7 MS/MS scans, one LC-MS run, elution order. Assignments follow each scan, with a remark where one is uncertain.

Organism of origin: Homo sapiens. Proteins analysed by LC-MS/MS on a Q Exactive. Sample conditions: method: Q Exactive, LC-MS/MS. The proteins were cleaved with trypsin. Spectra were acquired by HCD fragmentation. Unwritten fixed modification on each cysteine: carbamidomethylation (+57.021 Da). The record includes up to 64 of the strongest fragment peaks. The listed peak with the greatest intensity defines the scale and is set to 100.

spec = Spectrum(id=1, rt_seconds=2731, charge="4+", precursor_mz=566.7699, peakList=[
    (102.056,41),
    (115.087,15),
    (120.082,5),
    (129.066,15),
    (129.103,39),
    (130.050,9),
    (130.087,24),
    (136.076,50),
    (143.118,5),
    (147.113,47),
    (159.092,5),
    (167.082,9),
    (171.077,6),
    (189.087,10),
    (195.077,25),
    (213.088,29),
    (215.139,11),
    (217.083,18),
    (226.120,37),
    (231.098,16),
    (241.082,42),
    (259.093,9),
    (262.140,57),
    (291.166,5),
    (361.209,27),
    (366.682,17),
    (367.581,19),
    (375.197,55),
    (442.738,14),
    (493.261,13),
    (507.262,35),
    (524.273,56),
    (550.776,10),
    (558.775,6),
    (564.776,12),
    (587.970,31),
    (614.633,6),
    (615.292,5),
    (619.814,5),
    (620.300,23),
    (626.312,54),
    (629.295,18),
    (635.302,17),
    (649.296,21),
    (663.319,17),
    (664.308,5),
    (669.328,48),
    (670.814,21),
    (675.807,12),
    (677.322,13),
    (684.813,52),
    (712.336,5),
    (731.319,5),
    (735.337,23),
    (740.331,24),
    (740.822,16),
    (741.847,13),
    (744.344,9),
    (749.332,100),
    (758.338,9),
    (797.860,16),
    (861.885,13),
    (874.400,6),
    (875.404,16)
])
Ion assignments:
- 147.11: y1+
- 262.14: y2+
- 361.21: y3+
- 524.27: y4+
- 375.20: y6++
- 587.97: y16+++
- 626.31: y17+++
- 669.33: y18+++
- 712.34: y19+++
- 259.09: b2+
- 758.34: b14++
- 129.10: y1-H2O+
- 130.09: y1-NH3+
- 635.30: y5-NH3+
- 366.68: y6-NH3++
- 241.08: b2-H2O+
- 649.30: b12-H2O++
- 684.81: b13-H2O++
- 749.33: b14-H2O++
- 797.86: b15-H2O++
- 861.89: b16-H2O++
- 102.06: a1+
- 231.10: a2+
- 129.07: internal GA
- 189.09: internal N(+0.98)T-CO
- 217.08: internal N(+0.98)T
- 226.12: internal PQ
- 136.08: imm Y
Peptide call: EEEN(+0.98)TVGRRGEGAEPQYVDK, 45%; or EEENTVGRRGEGAEPQ(+0.98)YVDK, 25%; or EEENTVGRRGEGAEPQYVDK picked at isotope +1, 20%
Measured neutral mass: 2263.050 Da

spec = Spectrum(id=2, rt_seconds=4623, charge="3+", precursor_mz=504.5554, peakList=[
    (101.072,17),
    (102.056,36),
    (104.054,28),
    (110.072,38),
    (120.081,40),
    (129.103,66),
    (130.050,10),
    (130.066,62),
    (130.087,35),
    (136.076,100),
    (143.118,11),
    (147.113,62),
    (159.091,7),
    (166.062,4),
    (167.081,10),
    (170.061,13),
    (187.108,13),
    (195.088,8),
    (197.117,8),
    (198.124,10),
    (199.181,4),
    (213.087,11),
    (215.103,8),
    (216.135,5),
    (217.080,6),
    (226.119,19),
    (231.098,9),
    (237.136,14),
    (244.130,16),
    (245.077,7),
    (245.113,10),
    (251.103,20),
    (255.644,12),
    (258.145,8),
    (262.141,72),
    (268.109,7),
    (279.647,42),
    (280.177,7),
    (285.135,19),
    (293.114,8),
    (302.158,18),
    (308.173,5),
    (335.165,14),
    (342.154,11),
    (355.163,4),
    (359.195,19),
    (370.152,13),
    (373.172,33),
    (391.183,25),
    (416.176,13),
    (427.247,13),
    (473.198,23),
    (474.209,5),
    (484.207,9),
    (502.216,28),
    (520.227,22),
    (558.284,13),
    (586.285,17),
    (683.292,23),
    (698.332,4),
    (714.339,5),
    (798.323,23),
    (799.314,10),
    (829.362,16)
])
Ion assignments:
- 147.11: y1+
- 262.14: y2+
- 391.18: y3+
- 520.23: y4+
- 683.29: y5+
- 798.32: y6+
- 416.18: b3+
- 473.20: b4+
- 586.29: b5+
- 714.34: b6+
- 829.36: b7+
- 129.10: y1-H2O+
- 130.09: y1-NH3+
- 244.13: y2-H2O+
- 245.11: y2-NH3+
- 373.17: y3-H2O+
- 502.22: y4-H2O+
- 558.28: a5+
- 195.09: internal HG
- 245.08: internal EN(+0.98)
- 285.14: internal FH
- 293.11: internal YE
- 308.17: internal HGI
- 101.07: imm Q
- 102.06: imm E
- 104.05: imm M
- 110.07: imm H
- 120.08: imm F
- 136.08: imm Y
Peptide call: MFHGIQDYEEN(+0.98)K, 99%
Measured neutral mass: 1510.644 Da

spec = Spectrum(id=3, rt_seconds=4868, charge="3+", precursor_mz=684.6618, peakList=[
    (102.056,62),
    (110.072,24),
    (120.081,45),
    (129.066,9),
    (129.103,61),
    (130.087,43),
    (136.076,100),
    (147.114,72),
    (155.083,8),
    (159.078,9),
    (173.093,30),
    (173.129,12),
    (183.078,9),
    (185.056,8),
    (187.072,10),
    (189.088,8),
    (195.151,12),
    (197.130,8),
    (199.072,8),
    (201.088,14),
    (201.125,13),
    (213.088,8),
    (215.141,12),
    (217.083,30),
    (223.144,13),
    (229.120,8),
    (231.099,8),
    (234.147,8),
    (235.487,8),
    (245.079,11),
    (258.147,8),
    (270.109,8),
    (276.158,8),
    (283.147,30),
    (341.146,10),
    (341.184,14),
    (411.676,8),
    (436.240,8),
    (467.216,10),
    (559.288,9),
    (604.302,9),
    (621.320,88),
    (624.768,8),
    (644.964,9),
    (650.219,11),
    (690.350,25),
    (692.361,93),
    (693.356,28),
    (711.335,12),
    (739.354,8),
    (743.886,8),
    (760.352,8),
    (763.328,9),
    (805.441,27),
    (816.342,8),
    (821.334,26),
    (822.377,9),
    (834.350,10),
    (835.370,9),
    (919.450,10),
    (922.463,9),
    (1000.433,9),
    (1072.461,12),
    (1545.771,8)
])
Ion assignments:
- 147.11: y1+
- 234.15: y2+
- 436.24: y4+
- 621.32: y6+
- 692.36: y7+
- 805.44: y8+
- 201.09: b2+
- 129.10: y1-H2O+
- 130.09: y1-NH3+
- 604.30: y6-NH3+
- 183.08: b2-H2O+
- 270.11: b3-H2O+
- 102.06: a1+
- 173.09: a2+
- 129.07: internal AG
- 159.08: internal AS
- 189.09: internal TS
- 199.07: internal SE-H2O
- 217.08: internal SE
- 136.08: imm Y
Peptide call: EASM(+15.99)AKYYASEIAGQTTSK, 90%
Measured neutral mass: 2050.964 Da

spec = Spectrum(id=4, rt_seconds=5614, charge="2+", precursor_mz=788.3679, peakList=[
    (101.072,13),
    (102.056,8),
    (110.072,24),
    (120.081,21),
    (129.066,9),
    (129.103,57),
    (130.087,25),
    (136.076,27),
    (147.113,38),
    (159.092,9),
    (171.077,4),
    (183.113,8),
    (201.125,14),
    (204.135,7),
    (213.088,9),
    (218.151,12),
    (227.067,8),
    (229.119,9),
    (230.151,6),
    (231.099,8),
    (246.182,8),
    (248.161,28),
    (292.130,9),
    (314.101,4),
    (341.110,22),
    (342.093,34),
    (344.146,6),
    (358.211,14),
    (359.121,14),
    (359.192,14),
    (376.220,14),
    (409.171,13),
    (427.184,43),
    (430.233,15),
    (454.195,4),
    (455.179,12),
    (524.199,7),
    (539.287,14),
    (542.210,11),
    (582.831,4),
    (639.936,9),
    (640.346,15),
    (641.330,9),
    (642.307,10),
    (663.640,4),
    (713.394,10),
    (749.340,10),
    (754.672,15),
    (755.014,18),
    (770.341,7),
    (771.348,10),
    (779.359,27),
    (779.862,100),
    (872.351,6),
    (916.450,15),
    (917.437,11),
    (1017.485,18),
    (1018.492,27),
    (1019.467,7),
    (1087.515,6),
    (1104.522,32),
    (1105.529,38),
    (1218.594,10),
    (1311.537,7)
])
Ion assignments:
- 147.11: y1+
- 248.16: y2+
- 376.22: y3+
- 539.29: y4+
- 916.45: y7+
- 1017.49: y8+
- 1104.52: y9+
- 359.12: b3+
- 129.10: y1-H2O+
- 130.09: y1-NH3+
- 230.15: y2-H2O+
- 358.21: y3-H2O+
- 359.19: y3-NH3+
- 227.07: b2-NH3+
- 341.11: b3-H2O+
- 342.09: b3-NH3+
- 454.20: b4-H2O+
- 455.18: b4-NH3+
- 542.21: b5-NH3+
- 1311.54: b11-NH3+
- 101.07: a1+
- 779.36: parent-H2O++
- 779.86: parent-NH3++
- 183.11: internal IS-H2O
- 201.13: internal IS
- 213.09: internal TE-H2O
- 229.12: internal DI
- 231.10: internal TE
- 292.13: internal YQ
- 344.15: internal N(+0.98)DI
- 102.06: imm E
- 120.08: imm F
- 136.08: imm Y
- 1105.53: y9+ isotope
Peptide call: QN(+0.98)DISTEFTYQTK, 99%
Measured neutral mass: 1574.721 Da

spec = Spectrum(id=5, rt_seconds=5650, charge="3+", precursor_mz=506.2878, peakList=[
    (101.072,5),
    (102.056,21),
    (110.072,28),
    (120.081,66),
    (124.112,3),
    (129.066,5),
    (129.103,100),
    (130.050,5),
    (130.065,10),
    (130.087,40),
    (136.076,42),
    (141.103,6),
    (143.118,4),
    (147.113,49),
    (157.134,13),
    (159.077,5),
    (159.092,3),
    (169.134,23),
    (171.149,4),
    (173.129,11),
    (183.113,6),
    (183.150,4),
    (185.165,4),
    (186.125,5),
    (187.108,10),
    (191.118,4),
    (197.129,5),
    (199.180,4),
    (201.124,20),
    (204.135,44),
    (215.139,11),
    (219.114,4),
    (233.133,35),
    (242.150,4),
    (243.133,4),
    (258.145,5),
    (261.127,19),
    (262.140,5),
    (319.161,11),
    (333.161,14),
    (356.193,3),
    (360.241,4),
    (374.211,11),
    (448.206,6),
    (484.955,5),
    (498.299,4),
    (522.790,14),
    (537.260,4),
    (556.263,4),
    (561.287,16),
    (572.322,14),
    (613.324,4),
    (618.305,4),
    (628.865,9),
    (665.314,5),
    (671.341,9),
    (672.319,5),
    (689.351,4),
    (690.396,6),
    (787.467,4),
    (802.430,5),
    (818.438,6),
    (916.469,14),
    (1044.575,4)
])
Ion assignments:
- 147.11: y1+
- 204.14: y2+
- 319.16: y3+
- 448.21: y4+
- 561.29: y5+
- 689.35: y6+
- 802.43: y7+
- 916.47: y8+
- 1044.58: y9+
- 522.79: y9++
- 572.32: y10++
- 628.87: y11++
- 261.13: b2+
- 374.21: b3+
- 129.10: y1-H2O+
- 130.09: y1-NH3+
- 186.13: y2-H2O+
- 187.11: y2-NH3+
- 671.34: y6-H2O+
- 672.32: y6-NH3+
- 197.13: b2-CH4SO+
- 233.13: a2+
- 484.96: parent-CH4SO+++
- 356.19: internal NIQ
- 101.07: imm Q
- 102.06: imm E
Peptide call: M(+15.99)LLVKNIQLEDGK, 99%
Measured neutral mass: 1515.842 Da

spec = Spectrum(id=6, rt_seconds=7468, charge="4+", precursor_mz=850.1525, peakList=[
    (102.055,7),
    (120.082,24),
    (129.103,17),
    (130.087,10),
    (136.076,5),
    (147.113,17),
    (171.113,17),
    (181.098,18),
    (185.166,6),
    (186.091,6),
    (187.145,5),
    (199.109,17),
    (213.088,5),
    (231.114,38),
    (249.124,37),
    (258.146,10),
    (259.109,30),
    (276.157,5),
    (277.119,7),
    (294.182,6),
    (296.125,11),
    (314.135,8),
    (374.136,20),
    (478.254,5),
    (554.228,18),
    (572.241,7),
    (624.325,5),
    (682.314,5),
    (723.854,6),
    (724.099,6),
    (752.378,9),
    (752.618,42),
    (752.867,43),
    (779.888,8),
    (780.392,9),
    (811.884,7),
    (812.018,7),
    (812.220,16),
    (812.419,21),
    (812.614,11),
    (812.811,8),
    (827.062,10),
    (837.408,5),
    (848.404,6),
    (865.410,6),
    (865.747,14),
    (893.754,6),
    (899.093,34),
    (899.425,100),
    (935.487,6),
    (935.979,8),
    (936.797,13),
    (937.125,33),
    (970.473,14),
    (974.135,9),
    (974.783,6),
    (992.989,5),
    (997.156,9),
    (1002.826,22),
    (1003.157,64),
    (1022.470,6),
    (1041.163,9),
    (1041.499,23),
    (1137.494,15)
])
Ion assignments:
- 147.11: y1+
- 276.16: y2+
- 478.25: y4+
- 1022.47: y9+
- 1137.49: y10+
- 827.06: y22+++
- 865.41: y23+++
- 899.09: y24+++
- 936.80: y25+++
- 970.47: y26+++
- 1002.83: y27+++
- 1041.16: y28+++
- 277.12: b2+
- 974.14: b26+++
- 1041.50: b28+++
- 129.10: y1-H2O+
- 130.09: y1-NH3+
- 258.15: y2-H2O+
- 231.11: y4-NH3++
- 259.11: b2-H2O+
- 374.14: b3-H2O+
- 572.24: b5-H2O+
- 935.49: b17-NH3++
- 102.06: a1+
- 249.12: a2+
- 296.13: internal DPT-H2O
- 314.14: internal DPT
- 120.08: imm F
- 865.75: y23+++ isotope
- 899.43: y24+++ isotope
- 937.13: y25+++ isotope
- 1003.16: y27+++ isotope
Peptide call: EFDPTITDASLSLPSRRMQN(+0.98)DTAENETTEK, 50%; or EFDPTITDASLSLPSRRMQ(+0.98)NDTAENETTEK, 30%; or something unlisted, 20%
The doubt is over which residue is modified.
Measured neutral mass: 3396.581 Da

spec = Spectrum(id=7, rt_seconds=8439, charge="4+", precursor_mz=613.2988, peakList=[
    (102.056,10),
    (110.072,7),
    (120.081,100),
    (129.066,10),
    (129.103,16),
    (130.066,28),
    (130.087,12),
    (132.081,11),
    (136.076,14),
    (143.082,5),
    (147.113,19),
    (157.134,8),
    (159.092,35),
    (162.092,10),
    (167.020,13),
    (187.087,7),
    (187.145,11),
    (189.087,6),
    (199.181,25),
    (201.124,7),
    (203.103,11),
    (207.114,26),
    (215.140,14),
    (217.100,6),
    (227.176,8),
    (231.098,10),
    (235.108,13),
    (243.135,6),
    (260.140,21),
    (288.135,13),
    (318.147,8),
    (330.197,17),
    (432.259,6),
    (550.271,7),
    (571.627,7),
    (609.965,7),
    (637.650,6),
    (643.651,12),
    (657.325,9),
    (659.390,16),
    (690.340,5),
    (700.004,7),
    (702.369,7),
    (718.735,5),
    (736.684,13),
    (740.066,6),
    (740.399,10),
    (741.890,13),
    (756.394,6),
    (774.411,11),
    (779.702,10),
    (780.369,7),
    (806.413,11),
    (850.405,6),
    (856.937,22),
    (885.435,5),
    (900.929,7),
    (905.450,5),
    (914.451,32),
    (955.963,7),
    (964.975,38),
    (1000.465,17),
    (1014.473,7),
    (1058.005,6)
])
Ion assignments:
- 147.11: y1+
- 432.26: y3+
- 659.39: y6+
- 330.20: y6++
- 774.41: y7+
- 741.89: y12++
- 806.41: y13++
- 856.94: y14++
- 571.63: y14+++
- 914.45: y15++
- 609.97: y15+++
- 964.98: y16++
- 643.65: y16+++
- 1058.01: y17++
- 235.11: b2+
- 129.10: y1-H2O+
- 130.09: y1-NH3+
- 905.45: y15-H2O++
- 955.96: y16-H2O++
- 217.10: b2-H2O+
- 318.15: b3-H2O+
- 207.11: a2+
- 189.09: internal ST
- 203.10: internal TE-CO
- 215.14: internal LE-CO
- 231.10: internal TE
- 243.14: internal LE
- 260.14: internal TW-CO
- 288.14: internal TW
- 102.06: imm E
- 120.08: imm F
- 136.08: imm Y
- 159.09: imm W
Peptide call: FSTWTN(+0.98)TEFRYLEDGGLERK, 99%
Measured neutral mass: 2449.166 Da